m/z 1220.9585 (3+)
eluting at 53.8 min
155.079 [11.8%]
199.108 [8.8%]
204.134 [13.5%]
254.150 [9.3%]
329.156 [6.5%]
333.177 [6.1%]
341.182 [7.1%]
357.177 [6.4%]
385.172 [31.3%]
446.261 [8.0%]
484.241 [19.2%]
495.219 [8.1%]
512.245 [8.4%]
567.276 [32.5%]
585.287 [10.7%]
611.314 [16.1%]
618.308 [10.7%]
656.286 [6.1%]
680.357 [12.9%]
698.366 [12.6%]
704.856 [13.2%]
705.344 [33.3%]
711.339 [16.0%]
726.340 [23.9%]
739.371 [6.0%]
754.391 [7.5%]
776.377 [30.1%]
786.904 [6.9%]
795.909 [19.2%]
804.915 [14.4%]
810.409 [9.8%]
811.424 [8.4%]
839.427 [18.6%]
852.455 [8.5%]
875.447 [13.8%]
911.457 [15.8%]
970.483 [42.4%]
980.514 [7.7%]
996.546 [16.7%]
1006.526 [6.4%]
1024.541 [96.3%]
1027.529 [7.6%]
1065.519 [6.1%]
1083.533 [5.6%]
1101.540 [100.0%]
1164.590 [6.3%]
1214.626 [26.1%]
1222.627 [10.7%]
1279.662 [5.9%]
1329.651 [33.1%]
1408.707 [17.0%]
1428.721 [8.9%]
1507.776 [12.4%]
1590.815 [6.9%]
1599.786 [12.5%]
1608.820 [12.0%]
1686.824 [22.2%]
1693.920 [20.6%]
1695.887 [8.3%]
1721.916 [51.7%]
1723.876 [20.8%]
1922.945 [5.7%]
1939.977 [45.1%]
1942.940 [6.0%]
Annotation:
y2 +GK: 204.13
y3 +E: 333.18
y4 +L: 446.26
y6 +GD: 618.31
y7 +S: 705.34
y8 +A: 776.38
y9 +V: 875.45
y11 +PE: 1101.54
y12 +L: 1214.63
y13 +D: 1329.65
y14 +V: 1428.72
y16 +GN: 1599.79
y17 +S: 1686.82
y20++ +PGV: 970.48
b3 +GDR: 329.16
b7: 711.34
b8 +V: 810.41
b9 +T: 911.46
b10 +L: 1024.54
b13 +PTG: 1279.66
b14 +E: 1408.71
b14++: 704.86
b15 +V: 1507.78
b15++: 754.39
b16 +T: 1608.82
b16++: 804.92
b17 +L: 1721.92
y11-H2O: 1083.53
y20-NH3: 1922.95
b10-H2O: 1006.53
b16-H2O: 1590.82
b16-H2O++: 795.91
b17-H2O++: 852.46
a10: 996.55
a17: 1693.92
PT internal: 199.11
PGV internal: 254.15
PGVS internal: 341.18
PTGE internal: 385.17
PTGEV internal: 484.24
PGVSGN internal: 512.25
PTGEVT internal: 585.29
Top candidate: GDRPGIDVTLPTGEVTLPGVSGNVDLPEVASGDLEGK (confidence 99%)
Elemental formula: C157H258N42O58 | Source protein: AHNAK nucleoprotein (AHNAK, A0A3Q1NE82) | Measured neutral mass: 3659.854 Da

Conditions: Organism: Bos taurus. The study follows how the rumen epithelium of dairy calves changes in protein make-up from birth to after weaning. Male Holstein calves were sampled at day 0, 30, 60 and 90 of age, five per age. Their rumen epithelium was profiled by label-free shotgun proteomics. Recorded for this sample: strain: Holstein; material: rumen epithelium. Protease used: trypsin. Mass spectrometer Q Exactive HF, fragmentation HCD.